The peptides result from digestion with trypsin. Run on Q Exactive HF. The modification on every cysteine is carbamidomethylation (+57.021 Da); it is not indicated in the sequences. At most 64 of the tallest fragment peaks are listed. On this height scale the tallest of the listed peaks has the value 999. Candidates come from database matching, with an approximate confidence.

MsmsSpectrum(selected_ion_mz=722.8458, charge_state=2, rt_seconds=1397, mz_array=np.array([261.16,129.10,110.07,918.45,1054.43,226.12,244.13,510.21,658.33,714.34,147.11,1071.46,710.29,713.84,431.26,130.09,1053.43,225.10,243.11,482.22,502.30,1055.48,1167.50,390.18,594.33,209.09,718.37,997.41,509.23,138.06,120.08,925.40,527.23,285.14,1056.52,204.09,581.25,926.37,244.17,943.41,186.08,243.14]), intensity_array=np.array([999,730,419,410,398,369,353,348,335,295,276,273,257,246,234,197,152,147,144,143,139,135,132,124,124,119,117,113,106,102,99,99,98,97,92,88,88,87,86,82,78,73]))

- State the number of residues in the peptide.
  Number of residues: 13.

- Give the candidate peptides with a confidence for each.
  QNFHAESEAGINK
Estimated confidence: almost certain, 99%

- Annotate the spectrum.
  110.07 (imm. H); 120.08 (imm. F); 129.10 (y1-H2O); 130.09 (y1-NH3); 147.11 (y1); 225.10 (b2-H2O); 243.11 (b2); 243.14 (y2-H2O); 244.13 (y2-NH3); 261.16 (y2); 285.14 (int(FH)); 390.18 (b3); 431.26 (y4); 502.30 (y5); 509.23 (b4-H2O); 510.21 (b4-NH3); 527.23 (b4); 581.25 (b5-NH3); 710.29 (b6-NH3); 713.84 (parent-H2O^2); 714.34 (parent-NH3^2); 718.37 (y7); 918.45 (y9); 926.37 (b8-NH3); 997.41 (b9-NH3); 1053.43 (b10-H2O); 1054.43 (b10-NH3); 1071.46 (b10); 1167.50 (b11-NH3)

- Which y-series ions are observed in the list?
  y1, y2, y4, y5, y7 and y9.

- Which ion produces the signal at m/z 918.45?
  The ion at m/z 918.45 is y9, corresponding to the last 9 residues (AESEAGINK), charge 1+.